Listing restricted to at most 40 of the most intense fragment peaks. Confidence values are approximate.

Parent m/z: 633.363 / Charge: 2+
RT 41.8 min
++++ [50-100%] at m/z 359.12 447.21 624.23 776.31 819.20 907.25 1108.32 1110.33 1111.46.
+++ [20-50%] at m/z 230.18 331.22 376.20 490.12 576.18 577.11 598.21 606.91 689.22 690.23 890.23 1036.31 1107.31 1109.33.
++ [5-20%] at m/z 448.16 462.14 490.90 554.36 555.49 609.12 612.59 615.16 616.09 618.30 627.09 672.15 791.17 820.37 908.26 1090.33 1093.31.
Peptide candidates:
1) (tmt)-EMSLEAK(tmt)	0.99
PTMs: a TMT 6/10/11-plex tag on the N-terminus and a TMT 6/10/11-plex tag on K7
Chemical formula: C49[13C]8H98N10[15N]2O17S
Theoretical neutral mass: 1264.7103 Da
Matched intensity: 61%
Cleavages seen: 6 of 6
Neutral mass: 1264.711 Da
Annotation: 376.20 (y1), 447.21 (y2), 576.18 (y3), 689.22 (y4), 776.31 (y5), 907.25 (y6), 359.12 (b1), 490.12 (b2), 690.23 (b4), 819.20 (b5), 890.23 (b6), 331.22 (a1), 462.14 (a2), 791.17 (a5), 624.23 (precursor-H2O²⁺), 448.16 (y2 13C), 820.37 (b5 13C), 908.26 (y6 13C)

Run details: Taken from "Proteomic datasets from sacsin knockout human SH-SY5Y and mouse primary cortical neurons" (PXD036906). The origin of the sample is Mus musculus. Digestion of the proteins employed trypsin. Fragmentation = CID. MS2 resolution: low (0.5 m/z tolerance).